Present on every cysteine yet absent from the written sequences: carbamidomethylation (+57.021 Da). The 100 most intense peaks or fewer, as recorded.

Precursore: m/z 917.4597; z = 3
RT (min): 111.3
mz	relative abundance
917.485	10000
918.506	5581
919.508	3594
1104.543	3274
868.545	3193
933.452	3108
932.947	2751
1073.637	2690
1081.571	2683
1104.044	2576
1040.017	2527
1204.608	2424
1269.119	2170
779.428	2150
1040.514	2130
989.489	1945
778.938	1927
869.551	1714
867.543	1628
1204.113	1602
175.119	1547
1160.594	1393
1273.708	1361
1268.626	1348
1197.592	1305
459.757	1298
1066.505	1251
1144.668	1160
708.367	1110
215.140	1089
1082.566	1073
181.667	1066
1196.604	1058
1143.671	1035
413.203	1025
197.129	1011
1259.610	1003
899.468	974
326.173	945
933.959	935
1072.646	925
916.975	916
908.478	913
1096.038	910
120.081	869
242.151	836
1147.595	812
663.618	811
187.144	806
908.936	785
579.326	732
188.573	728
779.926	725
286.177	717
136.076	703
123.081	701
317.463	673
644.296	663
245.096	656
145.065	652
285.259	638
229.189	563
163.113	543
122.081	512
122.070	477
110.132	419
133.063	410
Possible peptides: {"LTESLQTLGGSGFLQDYPIEQYIR with a sodium ion in place of a proton (+21.982 Da) (unlocalised)": "fairly high"}
Source protein: Broad-specificity linear acyl-CoA dehydrogenase FadE5 (fadE5, O53666)
Location: 415-438
Precursor neutral mass: 2749.357 Da
Ions assigned:
m/z 120.081: F immonium
m/z 136.076: Y immonium
m/z 175.119: y1
m/z 187.144: a2
m/z 197.129: b2-H2O
m/z 215.140: b2
m/z 242.151: internal LQ
m/z 326.173: b3-H2O
m/z 413.203: b4-H2O
m/z 459.757: y7^2
m/z 579.326: y4
m/z 708.367: y5
m/z 932.947: y16^2
m/z 933.452: y16^2 isotope
m/z 933.959: y16^2 2nd isotope
m/z 989.489: y17^2
m/z 1040.017: y18^2
m/z 1040.514: y18^2 isotope
m/z 1081.571: y8
m/z 1082.566: y8 isotope
m/z 1104.044: y19^2
m/z 1104.543: y19^2 isotope
m/z 1160.594: y20^2
m/z 1204.113: y21^2
m/z 1204.608: y21^2 isotope
m/z 1259.610: y22-H2O^2
m/z 1268.626: y22^2
m/z 1269.119: y22^2 isotope

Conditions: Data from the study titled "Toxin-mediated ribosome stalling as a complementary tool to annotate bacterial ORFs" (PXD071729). Sample: Mycobacterium tuberculosis H37Rv. Proteolysis: trypsin. The instrument in this experiment was Orbitrap Eclipse.